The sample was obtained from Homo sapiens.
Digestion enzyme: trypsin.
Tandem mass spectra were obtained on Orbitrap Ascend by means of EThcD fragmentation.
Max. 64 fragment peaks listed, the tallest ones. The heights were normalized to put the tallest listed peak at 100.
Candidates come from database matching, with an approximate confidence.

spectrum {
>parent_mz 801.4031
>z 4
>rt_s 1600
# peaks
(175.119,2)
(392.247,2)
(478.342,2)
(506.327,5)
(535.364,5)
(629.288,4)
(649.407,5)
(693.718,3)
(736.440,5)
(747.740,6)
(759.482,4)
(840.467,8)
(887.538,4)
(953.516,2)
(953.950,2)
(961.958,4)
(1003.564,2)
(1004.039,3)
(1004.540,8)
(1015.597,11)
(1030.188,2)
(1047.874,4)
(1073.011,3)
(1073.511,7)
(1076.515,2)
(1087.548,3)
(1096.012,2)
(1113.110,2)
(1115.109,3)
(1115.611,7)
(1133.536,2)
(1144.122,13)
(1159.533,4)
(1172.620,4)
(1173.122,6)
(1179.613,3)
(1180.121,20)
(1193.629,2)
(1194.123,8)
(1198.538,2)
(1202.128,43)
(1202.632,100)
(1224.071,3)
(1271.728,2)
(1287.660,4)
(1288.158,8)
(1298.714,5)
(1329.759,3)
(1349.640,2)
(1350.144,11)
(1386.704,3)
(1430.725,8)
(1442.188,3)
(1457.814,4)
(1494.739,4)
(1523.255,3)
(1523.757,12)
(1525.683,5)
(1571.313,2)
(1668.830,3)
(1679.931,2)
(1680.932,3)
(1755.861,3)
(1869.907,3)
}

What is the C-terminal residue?
Arginine, written R.

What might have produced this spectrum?
(+304.21)-SPRPQQDPARPQEPTM(+15.99)PPPETPSEGR
P(correct): 99%

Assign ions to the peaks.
{"175.12": "y1", "1349.64": "z24(2+)", "392.25": "b1", "506.33": "c2", "759.48": "c4", "887.54": "c5", "1015.60": "c6", "1298.71": "c9", "1679.93": "c12", "840.47": "c12(2+)", "953.52": "c14(2+)", "1004.04": "c15(2+)", "1287.66": "c20(2+)", "1386.70": "c22(2+)", "1494.74": "c24(2+)", "1523.26": "c25(2+)", "629.29": "y6-NH3", "1198.54": "z11+H", "1525.68": "z14+H", "1193.63": "b8-NH3", "1288.16": "c20(2+) M+1", "1680.93": "c12 M+1"}

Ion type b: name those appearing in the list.
b1.